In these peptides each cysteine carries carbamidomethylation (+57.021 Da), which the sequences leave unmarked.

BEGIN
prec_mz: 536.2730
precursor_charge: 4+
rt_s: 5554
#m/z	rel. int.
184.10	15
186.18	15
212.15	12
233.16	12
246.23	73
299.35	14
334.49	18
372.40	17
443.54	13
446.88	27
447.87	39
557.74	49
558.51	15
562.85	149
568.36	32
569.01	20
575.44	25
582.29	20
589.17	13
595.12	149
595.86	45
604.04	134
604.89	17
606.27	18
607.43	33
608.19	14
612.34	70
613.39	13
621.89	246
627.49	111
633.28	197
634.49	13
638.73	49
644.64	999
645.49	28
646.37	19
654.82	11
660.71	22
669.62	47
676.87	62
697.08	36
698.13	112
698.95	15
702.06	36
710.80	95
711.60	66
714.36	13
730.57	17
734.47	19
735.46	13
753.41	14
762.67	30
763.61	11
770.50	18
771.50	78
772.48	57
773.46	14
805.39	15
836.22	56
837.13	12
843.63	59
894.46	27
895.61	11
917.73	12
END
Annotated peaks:
246.23 → y2 +VK
894.46 → y8
447.87 → y8^2
568.36 → y10^2 +LK
604.04 → y11^2 +A
669.62 → y12^2 +M
698.13 → y13^2 +G
762.67 → y14^2 +E
836.22 → y15^2 +F
644.64 → y17^3 +PY
676.87 → y18^3 +P
633.28 → b17^3
595.12 → y11-18^2 or b16^3
895.61 → y8 M+1
Proposed peptide: NPPYFEGMALKPEAVHDVK (0.99)
Formula: C98H148N24O28S
Theoretical neutral mass: 2141.0616 Da
Measured neutral mass: 2141.063 Da
Order taken from the database: P3-Y4, L10-K11, P12-D17, V18-K19

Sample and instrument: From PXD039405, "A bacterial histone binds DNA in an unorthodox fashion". Recorded for this sample: organism: Bdellovibrio bacteriovorus; material: cells; extract: sucrose gradient top fraction (soluble cytosolic proteins); method: LTQ Orbitrap Velos, CID, 120 min stepped gradient. Cleavage enzyme: trypsin. Fragmentation technique: CID. Low-resolution MS/MS; allow 0.5 m/z on fragment masses.